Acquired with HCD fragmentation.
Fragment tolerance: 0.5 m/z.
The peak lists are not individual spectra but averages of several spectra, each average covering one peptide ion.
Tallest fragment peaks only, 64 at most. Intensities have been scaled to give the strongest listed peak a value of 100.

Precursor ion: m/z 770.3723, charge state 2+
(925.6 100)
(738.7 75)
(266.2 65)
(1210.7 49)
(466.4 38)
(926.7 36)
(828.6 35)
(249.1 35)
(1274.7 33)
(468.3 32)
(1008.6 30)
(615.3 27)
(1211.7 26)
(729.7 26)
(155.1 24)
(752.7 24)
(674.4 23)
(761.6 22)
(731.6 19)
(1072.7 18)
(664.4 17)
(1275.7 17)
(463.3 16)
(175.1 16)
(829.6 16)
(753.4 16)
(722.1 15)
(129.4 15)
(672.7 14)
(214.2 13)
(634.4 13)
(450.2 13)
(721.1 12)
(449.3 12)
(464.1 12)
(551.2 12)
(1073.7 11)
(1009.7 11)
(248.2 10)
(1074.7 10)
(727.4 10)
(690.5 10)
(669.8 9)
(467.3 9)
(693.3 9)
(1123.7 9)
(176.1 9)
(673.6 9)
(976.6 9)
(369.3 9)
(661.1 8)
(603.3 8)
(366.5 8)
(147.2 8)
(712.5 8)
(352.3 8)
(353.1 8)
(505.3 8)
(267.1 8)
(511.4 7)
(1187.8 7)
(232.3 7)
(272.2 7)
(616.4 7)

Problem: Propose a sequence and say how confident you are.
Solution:
1) HQSDM(ox)PPPPAPPPR, probability 99%

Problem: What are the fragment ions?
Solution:
175.1	y1+
272.2	y2+
369.3	y3+
466.4	y4+
634.4	y6+
731.6	y7+
366.5	y7++
828.6	y8+
925.6	y9+
463.3	y9++
1072.7	y10+
1187.8	y11+
1274.7	y12+
266.2	b2+
468.3	b4+
615.3	b5+
712.5	b6+
352.3	y3-NH3+
449.3	y4-NH3+
248.2	b2-H2O+
249.1	b2-NH3+
450.2	b4-H2O+
761.6	precursor-H2O++
467.3	y4+ M+1
829.6	y8+ M+1
926.7	y9+ M+1
1073.7	y10+ M+1
1275.7	y12+ M+1

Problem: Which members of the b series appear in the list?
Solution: b2, b4, b5 and b6.

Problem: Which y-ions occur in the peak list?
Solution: y1, y2, y3, y4, y6, y7, y8, y9, y10, y11 and y12.

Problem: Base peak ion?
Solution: The ion at m/z 925.6 is y9+, corresponding to the last 9 residues (PPPPAPPPR), charge 1+.